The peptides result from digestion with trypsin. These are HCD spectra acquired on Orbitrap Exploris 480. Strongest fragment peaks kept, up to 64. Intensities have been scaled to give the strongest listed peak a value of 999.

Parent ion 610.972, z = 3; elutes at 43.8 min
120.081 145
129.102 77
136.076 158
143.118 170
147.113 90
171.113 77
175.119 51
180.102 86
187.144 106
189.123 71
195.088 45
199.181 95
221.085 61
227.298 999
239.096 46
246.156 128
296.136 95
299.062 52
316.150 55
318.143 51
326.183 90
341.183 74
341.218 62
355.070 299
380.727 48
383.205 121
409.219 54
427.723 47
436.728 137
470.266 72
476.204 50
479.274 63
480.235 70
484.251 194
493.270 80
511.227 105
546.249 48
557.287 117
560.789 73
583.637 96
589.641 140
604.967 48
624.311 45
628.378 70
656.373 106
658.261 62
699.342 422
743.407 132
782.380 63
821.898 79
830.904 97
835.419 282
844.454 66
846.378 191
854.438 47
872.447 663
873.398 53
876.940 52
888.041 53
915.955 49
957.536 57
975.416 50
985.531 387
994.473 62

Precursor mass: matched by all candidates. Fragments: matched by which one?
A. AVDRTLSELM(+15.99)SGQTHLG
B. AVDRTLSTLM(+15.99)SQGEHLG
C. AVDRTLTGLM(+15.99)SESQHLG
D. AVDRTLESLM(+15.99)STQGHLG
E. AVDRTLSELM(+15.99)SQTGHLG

The answer is E.

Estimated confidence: 99%
Peaks accounted for:
143.12 a2
171.11 b2
189.12 y2
195.09 internal GH
296.14 internal TGH
326.18 y3
383.21 y4
409.22 internal TGHL
427.72 b8-H2O²⁺
436.73 b8²⁺
480.24 y9²⁺
484.25 y5
493.27 b9²⁺
589.64 precursor-CH4SO³⁺
604.97 precursor-H2O³⁺
628.38 a6
656.37 b6
699.34 y7
743.41 b7
782.38 y8-CH4SO
821.90 b15²⁺
830.90 y15²⁺
844.45 a8
846.38 y8
854.44 b8-H2O
872.45 b8
915.96 precursor²⁺
957.54 a9
985.53 b9